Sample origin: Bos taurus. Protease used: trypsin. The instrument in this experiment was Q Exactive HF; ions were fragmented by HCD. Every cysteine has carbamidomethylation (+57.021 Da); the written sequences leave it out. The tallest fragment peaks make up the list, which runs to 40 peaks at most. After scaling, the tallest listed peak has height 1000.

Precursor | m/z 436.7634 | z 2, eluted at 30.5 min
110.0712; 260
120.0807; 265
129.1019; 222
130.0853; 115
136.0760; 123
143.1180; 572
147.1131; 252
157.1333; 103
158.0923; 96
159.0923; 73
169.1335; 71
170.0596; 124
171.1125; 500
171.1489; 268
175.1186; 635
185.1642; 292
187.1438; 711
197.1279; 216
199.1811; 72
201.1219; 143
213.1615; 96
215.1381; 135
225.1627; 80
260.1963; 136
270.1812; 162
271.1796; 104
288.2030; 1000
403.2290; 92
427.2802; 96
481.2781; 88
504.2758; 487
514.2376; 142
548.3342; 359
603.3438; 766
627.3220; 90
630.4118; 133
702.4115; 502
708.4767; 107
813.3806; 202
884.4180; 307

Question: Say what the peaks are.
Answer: 175.12: y1+ +R; 288.20: y2+ +L; 403.23: y3+ +D; 504.28: y4+ +T; 603.34: y5+ +V; 702.41: y6+ +V; 171.11: b2+ +GL; 270.18: b3+ +V; 158.09: y1-NH3+; 271.18: y2-NH3+; 143.12: a2+; 185.16: LV-CO internal; 201.12: VT internal; 213.16: LV internal

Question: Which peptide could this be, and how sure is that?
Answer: GLVVTDLR
Estimated confidence: firm, 99%
Not ruled out: nothing close